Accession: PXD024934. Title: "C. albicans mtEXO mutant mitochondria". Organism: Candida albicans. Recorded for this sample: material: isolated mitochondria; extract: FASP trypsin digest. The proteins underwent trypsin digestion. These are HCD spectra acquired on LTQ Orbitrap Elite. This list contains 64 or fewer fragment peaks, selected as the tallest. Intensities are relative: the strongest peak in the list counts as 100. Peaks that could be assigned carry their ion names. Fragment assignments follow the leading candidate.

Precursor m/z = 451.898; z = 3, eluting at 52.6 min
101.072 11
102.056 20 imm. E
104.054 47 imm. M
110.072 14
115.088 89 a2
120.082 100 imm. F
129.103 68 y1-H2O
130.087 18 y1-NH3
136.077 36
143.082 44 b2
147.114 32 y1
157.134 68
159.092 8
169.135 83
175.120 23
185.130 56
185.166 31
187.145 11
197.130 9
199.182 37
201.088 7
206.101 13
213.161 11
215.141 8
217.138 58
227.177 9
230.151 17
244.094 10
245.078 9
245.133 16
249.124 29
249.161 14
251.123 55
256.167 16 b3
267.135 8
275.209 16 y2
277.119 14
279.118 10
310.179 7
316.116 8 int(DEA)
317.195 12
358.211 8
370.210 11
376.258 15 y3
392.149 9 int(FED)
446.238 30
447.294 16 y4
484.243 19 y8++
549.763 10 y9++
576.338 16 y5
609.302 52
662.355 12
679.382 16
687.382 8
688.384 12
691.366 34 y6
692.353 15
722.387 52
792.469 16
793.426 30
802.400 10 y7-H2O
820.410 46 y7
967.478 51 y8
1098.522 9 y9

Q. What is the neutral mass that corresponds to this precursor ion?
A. Taking the proton mass 1.00728 off the m/z and then multiplying by 3 gives 1352.672 Da.

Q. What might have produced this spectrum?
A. AALMFEDEATKK
Reliability: 99%

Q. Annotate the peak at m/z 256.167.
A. The annotation at m/z 256.167 is b3, which stands for the first 3 residues (AAL), charge 1+.

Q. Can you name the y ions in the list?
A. y1, y2, y3, y4, y5, y6, y7, y8 and y9.

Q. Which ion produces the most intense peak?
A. m/z: 120.082 | Ion: imm. F | Description: the immonium ion of phenylalanine